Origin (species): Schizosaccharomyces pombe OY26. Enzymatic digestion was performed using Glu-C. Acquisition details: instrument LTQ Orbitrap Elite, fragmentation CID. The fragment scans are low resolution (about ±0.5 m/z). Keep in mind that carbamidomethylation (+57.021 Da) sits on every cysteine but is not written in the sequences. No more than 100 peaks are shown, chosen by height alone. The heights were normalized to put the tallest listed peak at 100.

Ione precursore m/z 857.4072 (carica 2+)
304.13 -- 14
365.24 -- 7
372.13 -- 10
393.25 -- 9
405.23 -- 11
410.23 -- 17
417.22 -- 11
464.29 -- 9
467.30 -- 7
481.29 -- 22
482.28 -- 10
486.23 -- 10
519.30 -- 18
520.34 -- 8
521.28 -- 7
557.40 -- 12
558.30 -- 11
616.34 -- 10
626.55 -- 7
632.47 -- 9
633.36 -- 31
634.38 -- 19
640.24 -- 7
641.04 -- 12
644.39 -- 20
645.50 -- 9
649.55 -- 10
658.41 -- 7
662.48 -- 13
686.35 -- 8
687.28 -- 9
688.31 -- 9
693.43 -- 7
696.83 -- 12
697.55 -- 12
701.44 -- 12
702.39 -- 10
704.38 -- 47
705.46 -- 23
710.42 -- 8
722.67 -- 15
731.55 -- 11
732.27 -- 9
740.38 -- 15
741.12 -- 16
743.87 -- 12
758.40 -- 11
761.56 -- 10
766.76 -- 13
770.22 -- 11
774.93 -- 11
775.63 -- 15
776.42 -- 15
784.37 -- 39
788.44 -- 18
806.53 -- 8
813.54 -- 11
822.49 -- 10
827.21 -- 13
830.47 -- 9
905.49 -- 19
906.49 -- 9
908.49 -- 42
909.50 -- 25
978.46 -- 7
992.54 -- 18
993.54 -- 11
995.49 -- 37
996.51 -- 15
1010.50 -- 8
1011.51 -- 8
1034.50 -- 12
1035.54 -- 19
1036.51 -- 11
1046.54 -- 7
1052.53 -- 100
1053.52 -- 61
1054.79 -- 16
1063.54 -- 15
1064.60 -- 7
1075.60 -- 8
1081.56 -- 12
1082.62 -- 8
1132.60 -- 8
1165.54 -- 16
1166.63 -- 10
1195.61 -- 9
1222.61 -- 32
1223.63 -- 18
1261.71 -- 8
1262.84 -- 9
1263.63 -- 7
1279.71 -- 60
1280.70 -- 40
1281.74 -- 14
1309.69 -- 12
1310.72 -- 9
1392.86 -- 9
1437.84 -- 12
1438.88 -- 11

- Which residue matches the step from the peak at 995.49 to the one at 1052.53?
  The two peaks differ by 57.04; this matches glycine (G), residue mass 57.02.

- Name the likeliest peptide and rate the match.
  1. AYSLGGLGSGFANNKEE: 0.99

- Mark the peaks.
  1052.53 -> y10; 1053.52 -> y10 13C; 1279.71 -> y13; 704.38 -> y6; 908.49 -> y8; 1280.70 -> y13 13C; 995.49 -> y9; 1222.61 -> y12; 633.36 -> y5; 909.50 -> y8 13C; 705.46 -> y6 13C; 644.39 -> b7-H2O; 519.30 -> y4; 1223.63 -> y12 13C; 992.54 -> b11-H2O; 788.44 -> b9-H2O; 1165.54 -> y11; 996.51 -> y9 13C; 740.38 -> y15(2+); 1063.54 -> b12-H2O; 304.13 -> b3-H2O; 662.48 -> b7; 701.44 -> b8-H2O; 1081.56 -> b12; 1034.50 -> y10-H2O; 1309.69 -> b14; 1437.84 -> b15; 993.54 -> b11-H2O 13C; 417.22 -> b4-H2O; 1438.88 -> b15 13C; 405.23 -> y3; 1166.63 -> y11 13C; 616.34 -> y5-NH3; 1310.72 -> b14 13C; 1195.61 -> b13; 645.50 -> b7-H2O 13C; 464.29 -> a5; 1392.86 -> y14; 806.53 -> b9; 1082.62 -> b12 13C; 1010.50 -> b11; 686.35 -> y6-H2O; 1261.71 -> y13-H2O; 520.34 -> y4 13C; 978.46 -> y9-NH3; 640.24 -> y13(2+)

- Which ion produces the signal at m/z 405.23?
  The peak at m/z 405.23 is the ion y3, which here means the last 3 residues (KEE), charge 1+.

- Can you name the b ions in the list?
  b7, b9, b11, b12, b13, b14 and b15.

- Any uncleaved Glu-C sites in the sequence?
  Number missed: 1, directly after E16.

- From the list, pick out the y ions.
  y3, y4, y5, y6, y8, y9, y10, y11, y12, y13, y14 and y15.